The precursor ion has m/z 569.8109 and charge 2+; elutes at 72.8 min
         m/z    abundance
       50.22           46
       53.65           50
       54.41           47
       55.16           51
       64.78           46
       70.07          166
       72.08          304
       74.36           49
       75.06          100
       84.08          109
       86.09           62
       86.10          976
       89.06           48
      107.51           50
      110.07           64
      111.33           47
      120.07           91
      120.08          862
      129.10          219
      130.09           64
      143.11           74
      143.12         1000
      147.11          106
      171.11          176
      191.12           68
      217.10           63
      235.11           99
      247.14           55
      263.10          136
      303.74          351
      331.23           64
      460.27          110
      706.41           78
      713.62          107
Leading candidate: GIFDFVELAK
Reliability: confident
Close rivals: none in contention
Mods: none; Calculated monoisotopic mass: 1137.6070 Da; Cleavages seen: 5 of 9; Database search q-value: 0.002; Measured neutral mass: 1137.607 Da
Assigned peaks: 72.08: imm. V; 84.08: imm. K-NH3; 86.10: imm. L/I; 120.08: imm. F; 129.10: y1-H2O; 130.09: y1-NH3; 143.12: a2; 147.11: y1; 171.11: b2; 235.11: int. FD-CO; 247.14: int. FV; 263.10: int. FD; 331.23: y3; 460.27: y4; 706.41: y6

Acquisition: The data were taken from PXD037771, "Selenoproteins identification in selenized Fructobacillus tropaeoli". Organism of origin: Fructobacillus tropaeoli. Sample conditions: strain: CRL 2034; material: cell-free extract; medium: MRSf; time: 24 h growth; extract: size-exclusion chromatography selenium peak fraction, trypsin digest. Protein cleavage by trypsin. Peptides were fragmented with HCD and the spectra were recorded on Q Exactive HF.